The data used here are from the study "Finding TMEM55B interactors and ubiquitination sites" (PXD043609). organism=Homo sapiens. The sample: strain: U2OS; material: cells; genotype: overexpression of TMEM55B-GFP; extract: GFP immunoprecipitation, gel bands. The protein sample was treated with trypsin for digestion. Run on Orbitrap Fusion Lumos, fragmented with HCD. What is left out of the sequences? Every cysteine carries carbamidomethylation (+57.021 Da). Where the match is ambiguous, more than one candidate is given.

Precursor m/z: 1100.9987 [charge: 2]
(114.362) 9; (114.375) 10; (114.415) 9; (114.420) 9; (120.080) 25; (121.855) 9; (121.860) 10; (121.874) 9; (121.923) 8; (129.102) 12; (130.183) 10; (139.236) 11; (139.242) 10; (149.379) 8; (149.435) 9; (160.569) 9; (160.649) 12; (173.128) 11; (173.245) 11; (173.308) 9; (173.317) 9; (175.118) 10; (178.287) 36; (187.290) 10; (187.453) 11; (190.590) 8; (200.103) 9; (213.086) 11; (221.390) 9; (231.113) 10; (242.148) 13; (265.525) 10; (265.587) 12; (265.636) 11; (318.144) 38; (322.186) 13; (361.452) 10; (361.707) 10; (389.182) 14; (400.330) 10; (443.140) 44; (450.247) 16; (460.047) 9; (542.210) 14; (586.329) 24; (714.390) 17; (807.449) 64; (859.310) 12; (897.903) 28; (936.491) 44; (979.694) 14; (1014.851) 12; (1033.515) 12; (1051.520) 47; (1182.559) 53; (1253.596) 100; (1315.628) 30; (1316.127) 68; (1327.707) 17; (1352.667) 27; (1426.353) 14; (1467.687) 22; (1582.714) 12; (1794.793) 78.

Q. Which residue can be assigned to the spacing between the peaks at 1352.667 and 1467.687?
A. The gap equals 115.020 and corresponds to aspartate (D), which has a residue mass of 115.027.

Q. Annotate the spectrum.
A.
175.118 → y1 +R
322.186 → y2 +F
450.247 → y3 +Q
807.449 → y6 +PFL
936.491 → y7 +E
1051.520 → y8 +D
1182.559 → y9 +M
1253.596 → y10 +A
1352.667 → y11 +V
1467.687 → y12 +D
1582.714 → y13 +D
1794.793 → y15 +PD
897.903 → y15²⁺
1033.515 → y8-H2O
231.113 → b2-H2O
318.144 → b3-H2O
389.182 → b4-H2O
213.086 → int PD
242.148 → int LQ
443.140 → int PDDD
542.210 → int PDDDV
120.080 → immonium F

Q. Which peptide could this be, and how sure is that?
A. FTSAPDDDVAMDEPFLQFR, almost certain, 99%